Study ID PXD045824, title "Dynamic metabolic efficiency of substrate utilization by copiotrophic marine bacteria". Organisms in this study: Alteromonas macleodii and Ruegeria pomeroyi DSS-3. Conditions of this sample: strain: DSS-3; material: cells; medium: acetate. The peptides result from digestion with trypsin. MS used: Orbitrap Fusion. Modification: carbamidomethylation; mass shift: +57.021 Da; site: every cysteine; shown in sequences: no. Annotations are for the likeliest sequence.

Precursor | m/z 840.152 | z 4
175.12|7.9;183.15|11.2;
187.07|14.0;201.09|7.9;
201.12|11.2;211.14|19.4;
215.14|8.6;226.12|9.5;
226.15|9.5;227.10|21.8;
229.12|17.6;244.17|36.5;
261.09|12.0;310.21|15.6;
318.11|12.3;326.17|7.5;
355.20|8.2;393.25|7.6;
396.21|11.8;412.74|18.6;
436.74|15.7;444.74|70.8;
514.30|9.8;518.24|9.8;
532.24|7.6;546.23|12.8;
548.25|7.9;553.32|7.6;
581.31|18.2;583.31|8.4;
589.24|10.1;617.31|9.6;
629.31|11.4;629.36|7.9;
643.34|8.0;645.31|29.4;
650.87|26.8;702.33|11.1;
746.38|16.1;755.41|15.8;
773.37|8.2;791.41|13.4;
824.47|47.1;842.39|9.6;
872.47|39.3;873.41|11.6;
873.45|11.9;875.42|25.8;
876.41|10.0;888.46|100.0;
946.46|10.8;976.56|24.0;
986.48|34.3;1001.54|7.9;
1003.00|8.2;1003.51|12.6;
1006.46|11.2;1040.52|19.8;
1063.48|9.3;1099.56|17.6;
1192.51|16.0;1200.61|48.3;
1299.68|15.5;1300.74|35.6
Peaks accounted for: y8 = 888.46, y8 2+ = 444.74, y8-CH4SO = 824.47, y2 = 244.17, int PPM[+15.9949]GFV = 645.31, y8-CH4SO 2+ = 412.74, b2 = 229.12, y7 = 791.41, int PPM[+15.9949]GF = 546.23, int EMG = 318.11, y7 2+ = 396.21, a2 = 201.12, b7 = 702.33, b6 = 589.24, b9-H2O = 842.39, y2-H2O = 226.15, int PEKDL = 583.31, int PEK = 355.20, b8 = 773.37, y9 = 1001.54
Match: LDTDSGIASYAAPEKDLYEMGEIPPM[+15.9949]GFVPK - good
Mods: oxidation on M26
Formula: C150H229N33O50S2
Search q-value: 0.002
Protein match: Crotonyl-CoA reductase (ccrA, Q5LXF6)
Peptide ends: one end was not made by the enzyme